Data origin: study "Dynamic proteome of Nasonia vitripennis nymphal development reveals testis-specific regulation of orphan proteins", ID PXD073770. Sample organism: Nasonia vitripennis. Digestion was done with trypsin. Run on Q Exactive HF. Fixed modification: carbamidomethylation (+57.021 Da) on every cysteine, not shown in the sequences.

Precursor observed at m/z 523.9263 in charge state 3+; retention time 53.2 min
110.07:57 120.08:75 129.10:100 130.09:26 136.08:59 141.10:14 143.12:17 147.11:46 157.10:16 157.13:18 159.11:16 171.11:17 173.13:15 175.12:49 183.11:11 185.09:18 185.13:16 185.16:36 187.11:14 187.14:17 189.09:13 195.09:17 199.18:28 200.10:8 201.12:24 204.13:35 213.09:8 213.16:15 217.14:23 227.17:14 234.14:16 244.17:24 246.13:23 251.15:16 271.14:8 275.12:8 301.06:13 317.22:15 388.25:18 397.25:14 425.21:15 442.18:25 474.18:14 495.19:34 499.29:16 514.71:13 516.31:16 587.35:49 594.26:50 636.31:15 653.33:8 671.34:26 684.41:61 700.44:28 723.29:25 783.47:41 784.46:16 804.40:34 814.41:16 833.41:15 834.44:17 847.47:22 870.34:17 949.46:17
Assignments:
- y(1) +K, 147.11
- y(2) +G, 204.13
- y(3) +L, 317.22
- y(3)++, 159.11
- y(4) +A, 388.25
- y(5) +Q, 516.31
- y(6) +A, 587.35
- y(7) +L, 700.44
- y(8) +M(+15.99), 847.47
- b(2) +GH, 195.09
- b(5) +ADN, 495.19
- b(6) +V, 594.26
- b(8) +EM(+15.99), 870.34
- y(1)-H2O, 129.10
- y(1)-NH3, 130.09
- y(2)-NH3, 187.11
- y(5)-NH3, 499.29
- int. AQA, 271.14
- imm(H), 110.07
Rank 1: GHADNVEM(+15.99)LAQALGK, almost certain, 99%
Chemical formula: C65H108N20O23S; Explained intensity: 37%; Bonds covered: 11 of 14; Species: Nasonia vitripennis; Measured neutral mass: 1568.757 Da
Another precursor seems to contribute: SPAVSSAALVSTVHLK, charge 3, m/z 522.97; its peaks: b(2) 185.09, y(3) 397.25, b(8) 671.34, y(6) 684.41, y(7) 783.47